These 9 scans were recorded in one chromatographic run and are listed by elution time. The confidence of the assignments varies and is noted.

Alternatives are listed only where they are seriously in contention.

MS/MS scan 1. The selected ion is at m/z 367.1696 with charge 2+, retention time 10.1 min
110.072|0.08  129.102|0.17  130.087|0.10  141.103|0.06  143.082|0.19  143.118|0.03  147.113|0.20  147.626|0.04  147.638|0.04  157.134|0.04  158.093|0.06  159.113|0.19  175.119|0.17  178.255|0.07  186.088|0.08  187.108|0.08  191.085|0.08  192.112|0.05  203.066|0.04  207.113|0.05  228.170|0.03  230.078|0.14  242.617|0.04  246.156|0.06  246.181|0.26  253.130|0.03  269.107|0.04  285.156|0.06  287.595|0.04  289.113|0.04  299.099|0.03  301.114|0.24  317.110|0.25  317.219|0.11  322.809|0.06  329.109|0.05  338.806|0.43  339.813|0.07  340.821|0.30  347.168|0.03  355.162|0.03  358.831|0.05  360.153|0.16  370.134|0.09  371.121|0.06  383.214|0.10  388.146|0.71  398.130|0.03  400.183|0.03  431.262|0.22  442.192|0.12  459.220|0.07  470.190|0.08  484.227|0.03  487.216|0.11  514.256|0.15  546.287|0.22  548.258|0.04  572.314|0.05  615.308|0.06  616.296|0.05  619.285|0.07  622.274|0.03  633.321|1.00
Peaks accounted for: no assignments
Ranked matches: no reliable match

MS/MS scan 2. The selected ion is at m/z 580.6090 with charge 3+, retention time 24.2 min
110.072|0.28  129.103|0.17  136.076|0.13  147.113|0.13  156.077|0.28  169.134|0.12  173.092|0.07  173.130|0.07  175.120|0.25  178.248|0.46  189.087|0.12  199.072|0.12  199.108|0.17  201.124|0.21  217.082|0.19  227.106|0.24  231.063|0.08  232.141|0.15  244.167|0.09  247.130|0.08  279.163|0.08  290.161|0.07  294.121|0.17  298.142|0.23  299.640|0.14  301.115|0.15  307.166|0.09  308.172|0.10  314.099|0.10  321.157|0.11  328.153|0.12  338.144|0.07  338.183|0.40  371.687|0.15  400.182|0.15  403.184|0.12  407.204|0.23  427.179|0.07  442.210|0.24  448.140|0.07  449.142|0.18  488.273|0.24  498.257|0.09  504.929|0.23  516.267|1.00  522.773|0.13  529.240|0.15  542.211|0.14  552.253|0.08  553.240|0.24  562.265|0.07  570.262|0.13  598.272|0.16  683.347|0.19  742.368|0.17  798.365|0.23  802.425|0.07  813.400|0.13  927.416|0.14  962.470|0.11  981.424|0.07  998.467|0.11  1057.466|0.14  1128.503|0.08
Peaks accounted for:
y1: 156.077
y4: 442.210
y5: 570.262
y6: 683.347
y7: 798.365
y8: 927.416
y9: 998.467
b4: 403.184
b5: 516.267
b6²⁺: 307.166
b7: 742.368
b7²⁺: 371.687
b8: 813.400
b8²⁺: 407.204
b10: 1057.466
b10²⁺: 529.240
y3-NH3: 338.144
y5-H2O: 552.253
y5-NH3: 553.240
y9-NH3: 981.424
b3-H2O: 328.153
b5-H2O: 498.257
a5: 488.273
internal-PEA: 298.142
internal-HGL: 308.172
internal-PEAED: 542.211
imm H: 110.072
Ranked matches:
1. HAHGLPEAEDLQSQAH | 99%

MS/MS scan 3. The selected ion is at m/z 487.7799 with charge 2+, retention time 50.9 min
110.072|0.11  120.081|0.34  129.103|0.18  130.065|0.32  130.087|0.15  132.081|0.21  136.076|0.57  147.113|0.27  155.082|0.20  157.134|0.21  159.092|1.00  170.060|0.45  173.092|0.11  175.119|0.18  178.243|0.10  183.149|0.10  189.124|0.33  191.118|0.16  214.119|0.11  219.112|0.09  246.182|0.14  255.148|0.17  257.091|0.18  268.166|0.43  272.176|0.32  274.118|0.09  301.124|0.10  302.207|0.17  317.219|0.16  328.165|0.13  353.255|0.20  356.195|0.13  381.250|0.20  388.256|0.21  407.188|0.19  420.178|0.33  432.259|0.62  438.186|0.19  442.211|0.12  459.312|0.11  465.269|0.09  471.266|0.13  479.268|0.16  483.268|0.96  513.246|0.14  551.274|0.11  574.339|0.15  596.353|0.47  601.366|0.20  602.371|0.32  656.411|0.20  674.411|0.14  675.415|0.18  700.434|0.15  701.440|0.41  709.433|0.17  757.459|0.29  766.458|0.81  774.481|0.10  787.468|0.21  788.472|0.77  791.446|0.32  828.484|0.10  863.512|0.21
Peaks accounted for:
y1: 147.113
y2: 246.182
y3: 317.219
y4: 388.256
y6: 601.366
y7: 700.434
y8: 787.468
b2: 274.118
y1-H2O: 129.103
y1-NH3: 130.087
imm W: 159.092
y6 M+1: 602.371
y7 M+1: 701.440
y8 M+1: 788.472
Ranked matches:
1. WSVNVAAVK isolated at M+1 | 98%

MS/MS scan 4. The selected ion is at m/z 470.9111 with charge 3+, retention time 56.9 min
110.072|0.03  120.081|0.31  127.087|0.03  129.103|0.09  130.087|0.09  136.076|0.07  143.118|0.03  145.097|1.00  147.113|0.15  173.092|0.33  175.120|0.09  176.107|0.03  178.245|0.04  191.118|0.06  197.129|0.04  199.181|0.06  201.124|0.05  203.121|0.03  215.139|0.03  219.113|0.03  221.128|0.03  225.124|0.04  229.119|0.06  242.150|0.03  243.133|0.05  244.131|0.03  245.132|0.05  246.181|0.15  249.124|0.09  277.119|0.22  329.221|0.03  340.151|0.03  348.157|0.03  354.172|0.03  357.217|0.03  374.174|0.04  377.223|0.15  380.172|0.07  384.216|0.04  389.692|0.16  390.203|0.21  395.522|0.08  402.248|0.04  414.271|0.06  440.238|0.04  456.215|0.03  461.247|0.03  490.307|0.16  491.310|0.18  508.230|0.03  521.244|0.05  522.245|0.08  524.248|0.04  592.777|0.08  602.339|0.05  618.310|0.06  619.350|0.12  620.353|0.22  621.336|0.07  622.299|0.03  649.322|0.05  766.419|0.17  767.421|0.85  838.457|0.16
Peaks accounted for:
y1: 175.120
y3: 440.238
y6: 767.421
y6²⁺: 384.216
y8²⁺: 524.248
y9²⁺: 592.777
y9³⁺: 395.522
y10²⁺: 649.322
b6²⁺: 380.172
a2: 199.181
imm H: 110.072
Ranked matches:
1. LLHLEDVLHQR + a calcium ion in place of two protons (+37.947 Da) (site open) | 90%

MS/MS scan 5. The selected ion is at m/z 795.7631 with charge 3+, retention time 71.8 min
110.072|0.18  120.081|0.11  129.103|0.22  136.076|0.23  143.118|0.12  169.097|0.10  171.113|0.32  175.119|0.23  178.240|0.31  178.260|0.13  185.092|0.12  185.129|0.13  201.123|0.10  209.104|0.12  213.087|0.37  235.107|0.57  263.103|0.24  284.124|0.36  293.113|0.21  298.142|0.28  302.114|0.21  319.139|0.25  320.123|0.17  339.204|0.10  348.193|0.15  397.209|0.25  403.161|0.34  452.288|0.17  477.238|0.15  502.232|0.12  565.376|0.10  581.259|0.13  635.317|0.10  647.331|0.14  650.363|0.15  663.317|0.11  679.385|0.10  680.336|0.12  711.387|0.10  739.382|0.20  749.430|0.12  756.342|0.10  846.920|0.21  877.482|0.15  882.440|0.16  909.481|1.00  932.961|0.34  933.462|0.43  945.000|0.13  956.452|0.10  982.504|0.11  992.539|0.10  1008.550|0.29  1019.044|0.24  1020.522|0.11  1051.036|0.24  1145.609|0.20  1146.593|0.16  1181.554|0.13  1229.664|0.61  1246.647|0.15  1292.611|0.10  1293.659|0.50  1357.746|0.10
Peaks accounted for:
y1: 175.119
y5: 650.363
y6: 749.430
y9: 992.539
y12: 1293.659
y12²⁺: 647.331
y13²⁺: 711.387
y17²⁺: 909.481
y18²⁺: 945.000
y20²⁺: 1051.036
b2: 171.113
y12-CH4SO: 1229.664
y13-CH4SO²⁺: 679.385
y17-CH4SO²⁺: 877.482
y20-CH4SO²⁺: 1019.044
b20-NH3²⁺: 982.504
a2: 143.118
internal-PDA: 284.124
internal-PAE: 298.142
internal-PGM[+15.9949]: 302.114
internal-AIPD: 397.209
internal-PDAPAE: 581.259
imm F: 120.081
Ranked matches:
1. VAIPDAPAEVKPGM[+15.9949]AATVVFQTR isolated at M+1 | 90%

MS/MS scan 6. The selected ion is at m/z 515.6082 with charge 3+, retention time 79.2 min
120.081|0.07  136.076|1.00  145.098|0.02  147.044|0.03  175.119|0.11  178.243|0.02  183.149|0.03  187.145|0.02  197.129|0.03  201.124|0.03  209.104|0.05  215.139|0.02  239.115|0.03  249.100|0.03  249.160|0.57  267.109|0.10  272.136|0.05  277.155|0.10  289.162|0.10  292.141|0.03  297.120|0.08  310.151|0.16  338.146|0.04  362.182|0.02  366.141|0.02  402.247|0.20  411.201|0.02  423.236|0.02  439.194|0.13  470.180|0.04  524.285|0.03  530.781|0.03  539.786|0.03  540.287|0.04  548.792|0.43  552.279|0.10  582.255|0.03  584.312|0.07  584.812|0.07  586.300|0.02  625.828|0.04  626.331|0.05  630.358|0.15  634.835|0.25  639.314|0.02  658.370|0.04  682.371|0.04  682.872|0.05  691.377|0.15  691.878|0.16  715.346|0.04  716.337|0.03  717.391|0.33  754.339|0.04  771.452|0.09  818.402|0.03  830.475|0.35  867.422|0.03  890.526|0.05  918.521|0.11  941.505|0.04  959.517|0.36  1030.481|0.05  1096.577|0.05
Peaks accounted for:
y1: 175.119
y2: 289.162
y3: 402.247
y5: 630.358
y6: 717.391
y7: 830.475
y8: 959.517
y9: 1096.577
y9²⁺: 548.792
y10²⁺: 584.312
y11²⁺: 634.835
y12²⁺: 691.377
b2: 277.155
b5: 586.300
b6: 715.346
b9: 1030.481
y2-NH3: 272.136
y8-H2O: 941.505
y9-H2O²⁺: 539.786
y11-H2O²⁺: 625.828
y12-H2O²⁺: 682.371
a2: 249.160
internal-LT-CO: 187.145
internal-LT-H2O: 197.129
internal-LS: 201.124
internal-AH: 209.104
internal-LT: 215.139
internal-HE-CO: 239.115
internal-HE-H2O: 249.100
internal-HE: 267.109
internal-TAH-H2O: 292.141
internal-TAH: 310.151
internal-AHE: 338.146
internal-LTAH: 423.236
internal-TAHE: 439.194
imm Y: 136.076
y9-H2O²⁺ M+1: 540.287
y10²⁺ M+1: 584.812
y11-H2O²⁺ M+1: 626.331
y12-H2O²⁺ M+1: 682.872
y12²⁺ M+1: 691.878
Ranked matches:
1. YLTAHELSDLLNR | 99%

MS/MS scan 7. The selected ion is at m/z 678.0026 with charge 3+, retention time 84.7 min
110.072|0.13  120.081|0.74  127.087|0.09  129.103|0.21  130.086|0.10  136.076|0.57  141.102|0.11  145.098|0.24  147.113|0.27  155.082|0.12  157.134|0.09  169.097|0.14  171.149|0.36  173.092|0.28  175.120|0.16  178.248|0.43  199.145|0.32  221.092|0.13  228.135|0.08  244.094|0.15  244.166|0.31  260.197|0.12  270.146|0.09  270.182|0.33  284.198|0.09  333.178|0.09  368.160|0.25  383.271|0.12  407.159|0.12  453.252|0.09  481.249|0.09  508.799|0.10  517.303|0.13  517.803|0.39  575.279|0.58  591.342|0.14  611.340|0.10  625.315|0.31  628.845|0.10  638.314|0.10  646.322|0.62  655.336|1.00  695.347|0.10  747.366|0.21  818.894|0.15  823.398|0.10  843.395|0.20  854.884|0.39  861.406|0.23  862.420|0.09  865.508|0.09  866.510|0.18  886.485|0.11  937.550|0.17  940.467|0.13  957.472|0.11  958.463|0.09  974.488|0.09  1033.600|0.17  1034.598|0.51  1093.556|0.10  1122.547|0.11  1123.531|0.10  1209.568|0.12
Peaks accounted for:
y1: 147.113
y3: 333.178
y7: 575.279
y8: 646.322
y9: 747.366
y10: 861.406
y11: 974.488
b2: 221.092
b3: 368.160
b4: 481.249
b6: 695.347
b7: 823.398
y1-H2O: 129.103
y1-NH3: 130.086
y10-H2O: 843.395
y11-NH3: 957.472
a4: 453.252
internal-DQY: 407.159
imm F: 120.081
imm Y: 136.076
Ranked matches:
1. YGFLVDQYALNTAGGGAGEK isolated at M+1 | 99%

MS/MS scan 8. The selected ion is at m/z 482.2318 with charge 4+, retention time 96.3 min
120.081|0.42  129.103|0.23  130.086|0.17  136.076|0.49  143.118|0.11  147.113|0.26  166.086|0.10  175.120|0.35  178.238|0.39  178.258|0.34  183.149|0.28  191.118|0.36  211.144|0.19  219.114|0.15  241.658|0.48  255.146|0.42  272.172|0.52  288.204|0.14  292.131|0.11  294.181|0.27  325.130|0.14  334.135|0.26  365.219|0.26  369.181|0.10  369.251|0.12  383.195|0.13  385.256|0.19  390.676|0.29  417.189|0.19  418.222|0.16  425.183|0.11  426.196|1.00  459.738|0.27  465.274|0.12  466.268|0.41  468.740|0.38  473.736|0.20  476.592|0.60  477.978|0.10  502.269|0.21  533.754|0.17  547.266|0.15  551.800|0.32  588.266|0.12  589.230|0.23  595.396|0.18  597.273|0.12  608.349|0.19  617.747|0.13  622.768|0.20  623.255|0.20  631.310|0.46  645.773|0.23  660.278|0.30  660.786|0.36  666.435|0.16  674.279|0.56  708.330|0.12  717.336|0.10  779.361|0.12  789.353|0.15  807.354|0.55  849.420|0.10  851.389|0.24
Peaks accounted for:
y1: 147.113
y2: 294.181
y3: 365.219
y4: 466.268
y7: 789.353
y1-H2O: 129.103
y1-NH3: 130.086
a2: 143.118
parent-NH3⁴⁺: 477.978
imm F: 120.081
imm Y: 136.076
Ranked matches:
1. LGYQDIYVAGGDGLTAFK and a potassium ion in place of a proton (+37.956 Da), position not fixed by the fragments | 40%

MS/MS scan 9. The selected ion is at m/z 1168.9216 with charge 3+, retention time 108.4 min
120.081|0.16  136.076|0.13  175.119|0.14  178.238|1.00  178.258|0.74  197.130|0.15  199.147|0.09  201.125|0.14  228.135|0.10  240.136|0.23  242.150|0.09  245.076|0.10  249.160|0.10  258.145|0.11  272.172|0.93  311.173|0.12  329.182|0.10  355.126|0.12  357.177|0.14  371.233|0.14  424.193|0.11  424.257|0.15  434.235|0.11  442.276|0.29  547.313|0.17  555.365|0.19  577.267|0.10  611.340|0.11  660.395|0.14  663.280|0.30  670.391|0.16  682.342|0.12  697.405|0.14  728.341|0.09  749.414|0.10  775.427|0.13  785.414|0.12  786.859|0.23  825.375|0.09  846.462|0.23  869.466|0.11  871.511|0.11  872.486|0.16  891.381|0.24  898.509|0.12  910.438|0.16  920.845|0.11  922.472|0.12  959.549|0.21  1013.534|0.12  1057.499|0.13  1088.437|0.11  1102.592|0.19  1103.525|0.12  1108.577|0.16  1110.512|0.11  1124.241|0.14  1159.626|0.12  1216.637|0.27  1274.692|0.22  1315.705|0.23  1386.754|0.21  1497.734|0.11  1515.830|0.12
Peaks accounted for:
y1: 175.119
y4: 442.276
y5: 555.365
y6: 670.391
y7: 785.414
y8: 898.509
y10: 1102.592
y11: 1216.637
y12: 1315.705
y13: 1386.754
b5: 663.280
b7: 891.381
b3-NH3: 355.126
internal-AAV: 242.150
internal-EQV: 357.177
internal-PVEEQV: 682.342
imm F: 120.081
imm Y: 136.076
Ranked matches:
1. QDQYQPMPVEEQVVVLYAAVNGFLDDLPVAR isolated at M+1 | 85%

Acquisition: This one is from Moorella thermoacetica ATCC 39073. The sample: strain: ATCC 39073. Digestion was done with trypsin. Instrument = Orbitrap Fusion Lumos; fragmentation = HCD.